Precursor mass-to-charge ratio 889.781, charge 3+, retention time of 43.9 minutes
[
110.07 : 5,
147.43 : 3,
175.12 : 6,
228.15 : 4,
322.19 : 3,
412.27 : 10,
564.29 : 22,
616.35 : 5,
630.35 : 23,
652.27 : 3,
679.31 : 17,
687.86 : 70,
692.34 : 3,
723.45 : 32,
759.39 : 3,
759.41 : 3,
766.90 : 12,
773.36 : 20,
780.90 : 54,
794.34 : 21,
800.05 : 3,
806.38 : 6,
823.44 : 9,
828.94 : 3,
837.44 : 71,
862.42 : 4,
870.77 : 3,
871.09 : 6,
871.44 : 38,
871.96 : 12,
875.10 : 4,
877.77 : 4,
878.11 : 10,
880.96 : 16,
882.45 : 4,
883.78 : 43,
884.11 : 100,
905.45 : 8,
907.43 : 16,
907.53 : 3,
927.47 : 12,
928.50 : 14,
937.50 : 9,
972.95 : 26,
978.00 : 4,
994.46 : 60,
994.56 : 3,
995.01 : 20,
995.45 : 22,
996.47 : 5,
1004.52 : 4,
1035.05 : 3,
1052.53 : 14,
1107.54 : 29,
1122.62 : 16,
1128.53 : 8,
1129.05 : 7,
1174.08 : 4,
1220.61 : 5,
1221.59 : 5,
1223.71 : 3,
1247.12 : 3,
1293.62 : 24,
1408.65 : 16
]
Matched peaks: 110.07 = Imm-H, 175.12 = y1, 228.15 = b2, 322.19 = y2, 412.27 = b4, 564.29 = y4, 630.35 = b12^2, 652.27 = internal PSSQHD, 679.31 = y5, 687.86 = b13^2, 723.45 = b7, 773.36 = y12^2, 780.90 = b14^2, 794.34 = y6, 837.44 = b15^2, 871.96 = b16-H2O^2, 880.96 = b16^2, 883.78 = parent-H2O^3, 884.11 = parent-NH3^3, 907.43 = y7, 907.53 = b9, 928.50 = b17-H2O^2, 937.50 = b17^2, 972.95 = y16^2, 994.46 = y8, 994.56 = b10, 995.01 = b18^2, 1052.53 = b19^2, 1107.54 = y9, 1122.62 = b11, 1128.53 = y19^2, 1220.61 = y21^2, 1247.12 = b22^2, 1293.62 = y10, 1408.65 = y11
Ranking:
  ARALPTLPSSQHDWLSLDDNQFR [near certain, 99%]
Modifications: none
Calculated mass: 2666.3201 Da
Matched intensity: 80%
Cleavages seen: 16 of 22
Neutral mass: 2666.321 Da
Order taken from the database: A1-R2, A3-L4, P5-L7, P8-S9, N20-Q21

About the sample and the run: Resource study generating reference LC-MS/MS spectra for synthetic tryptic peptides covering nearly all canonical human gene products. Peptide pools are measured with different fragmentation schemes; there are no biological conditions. Fragmentation was carried out by HCD. Origin: chemical peptide synthesis.